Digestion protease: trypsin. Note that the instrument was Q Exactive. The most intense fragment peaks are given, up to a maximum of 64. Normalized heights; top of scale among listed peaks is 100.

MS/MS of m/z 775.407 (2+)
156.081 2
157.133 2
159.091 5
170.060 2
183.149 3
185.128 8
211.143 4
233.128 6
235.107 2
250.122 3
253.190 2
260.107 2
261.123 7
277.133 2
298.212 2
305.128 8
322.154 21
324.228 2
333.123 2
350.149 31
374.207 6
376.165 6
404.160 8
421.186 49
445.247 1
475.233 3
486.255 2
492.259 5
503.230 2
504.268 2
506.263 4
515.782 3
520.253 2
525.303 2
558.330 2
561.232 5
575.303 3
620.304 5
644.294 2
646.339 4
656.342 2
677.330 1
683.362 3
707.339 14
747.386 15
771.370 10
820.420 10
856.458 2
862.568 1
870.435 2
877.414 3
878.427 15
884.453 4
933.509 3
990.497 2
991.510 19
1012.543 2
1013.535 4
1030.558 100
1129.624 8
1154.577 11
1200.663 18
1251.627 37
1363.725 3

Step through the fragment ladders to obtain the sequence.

The 2+ precursor ion, m/z 775.407, has neutral mass 1548.799 Da.

y ions read from the C-terminal end; the starting point is water plus a proton (19.018):
y? 506.263: +487.245 = residues left unassigned
y? 620.304: +114.041 = N
y? 707.339: +87.035 = S
y? 820.420: +113.081 = L/I
y? 933.509: +113.089 = L/I
y? 1030.558: +97.049 = P
y? 1129.624: +99.066 = V
y? 1200.663: +71.039 = A
y? 1363.725: +163.062 = Y
MH+ exceeds the last y ion by 186.08, corresponding to W

The b ladder begins at 1.007 (a proton) and is read from the N-terminus:
b2 350.149: +349.142 = tentatively W + Y, order unknown
b3 421.186: +71.037 = A
b4 520.253: +99.067 = V

Result: WYAVPLLSN<487.245>, incomplete where a mass is shown. Any L could be I.

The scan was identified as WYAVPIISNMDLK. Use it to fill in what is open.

The gap of 487.245 is MDLK, calculated 487.246.
Peptide mass: 1548.801 Da (calculated).

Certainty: confident, 99%
Fragment matches:
159.091	imm W
183.149	PI-CO internal
211.143	PI internal
235.107	YA internal
322.154	a2
324.228	PII internal
333.123	SNM internal
350.149	b2
421.186	b3
492.259	a4
506.263	y4
515.782	y9++
520.253	b4
525.303	PIISN internal
620.304	y5
656.342	PIISNM internal
707.339	y6
820.420	y7
933.509	y8
1012.543	y9-H2O
1013.535	y9-NH3
1030.558	y9
1129.624	y10
1200.663	y11
1363.725	y12